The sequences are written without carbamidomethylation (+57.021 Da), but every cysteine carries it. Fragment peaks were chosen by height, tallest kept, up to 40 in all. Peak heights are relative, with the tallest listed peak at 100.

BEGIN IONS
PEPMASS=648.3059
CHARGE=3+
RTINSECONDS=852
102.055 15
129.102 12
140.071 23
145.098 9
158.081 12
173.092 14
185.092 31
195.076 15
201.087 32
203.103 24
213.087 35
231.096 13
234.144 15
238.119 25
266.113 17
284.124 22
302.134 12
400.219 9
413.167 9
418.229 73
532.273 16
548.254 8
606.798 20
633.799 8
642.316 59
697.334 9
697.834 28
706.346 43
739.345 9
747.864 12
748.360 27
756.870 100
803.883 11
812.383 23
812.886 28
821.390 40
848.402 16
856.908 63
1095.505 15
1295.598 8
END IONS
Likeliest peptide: ETAETQACLRNHNPSSK (prob. 0.99)
Modifications: only the fixed ones; Elemental formula: C77H127N27O30S; Calculated mass: 1941.8963 Da; Precursor neutral mass: 1941.896 Da; Order not shown by the fragments: E1-T2, C8-H12, P14-S15, S16-K17
Fragment annotation: a1 at 102.055, y1-H2O at 129.102, internal TA-CO at 145.098, internal TA at 173.092, internal PS at 185.092, internal AE at 201.087, a2 at 203.103, b2-H2O at 213.087, b2 at 231.096, y2 at 234.144, b3-H2O at 284.124, b3 at 302.134, y4-H2O at 400.219, b4-H2O at 413.167, y4 at 418.229, y5 at 532.273, y10 2+ at 606.798, y11-NH3 2+ at 633.799, y11 2+ at 642.316, y12-H2O 2+ at 697.334, y12-NH3 2+ at 697.834, y12 2+ at 706.346, y13-H2O 2+ at 747.864, y13-NH3 2+ at 748.360, y13 2+ at 756.870, y14-H2O 2+ at 812.383, y14-H2O 2+ 13C at 812.886, y14 2+ at 821.390, y15-NH3 2+ at 848.402, y15 2+ at 856.908

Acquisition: Conditions of this sample: run type: standard. Fragmentation mode: HCD. Origin: chemical peptide synthesis.